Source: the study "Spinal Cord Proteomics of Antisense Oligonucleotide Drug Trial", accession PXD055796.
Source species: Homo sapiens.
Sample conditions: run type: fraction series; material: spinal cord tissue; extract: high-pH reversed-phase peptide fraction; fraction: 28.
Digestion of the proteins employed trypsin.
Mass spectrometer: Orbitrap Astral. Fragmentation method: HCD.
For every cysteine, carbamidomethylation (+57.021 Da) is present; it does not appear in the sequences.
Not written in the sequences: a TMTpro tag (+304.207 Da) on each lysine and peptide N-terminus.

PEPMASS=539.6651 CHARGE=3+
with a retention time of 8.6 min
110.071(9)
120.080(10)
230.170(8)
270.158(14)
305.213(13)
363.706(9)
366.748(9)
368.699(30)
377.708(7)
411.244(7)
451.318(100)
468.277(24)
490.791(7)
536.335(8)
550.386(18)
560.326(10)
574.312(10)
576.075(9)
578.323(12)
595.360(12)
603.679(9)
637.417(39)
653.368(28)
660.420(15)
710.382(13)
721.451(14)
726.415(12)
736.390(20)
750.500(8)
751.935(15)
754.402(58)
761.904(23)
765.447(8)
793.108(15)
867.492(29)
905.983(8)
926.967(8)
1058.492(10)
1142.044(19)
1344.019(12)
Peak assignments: y1+ 451.318 | y2+ 550.386 | y3+ 637.417 | y4+ 750.500 | b1+ 468.277 | b4+ 754.402 | b5+ 867.492 | y4-H2O++ 366.748 | b4-H2O+ 736.390 | cleaved tag 305.213
Likeliest peptide: YANTLLSVK
Conf.: 99%
Modifications: only the fixed ones
Molecular formula: C62[13C]14H127N13[15N]4O20
Mass error: -3.7 ppm
Share of listed intensity explained: 46%
Cleavages seen: 6 of 8
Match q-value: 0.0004
Protein match: Ras GTPase-activating-like protein IQGAP2 (IQGAP2, Q13576)
Observed mass: 1615.973 Da
Order taken from the database: A2-T4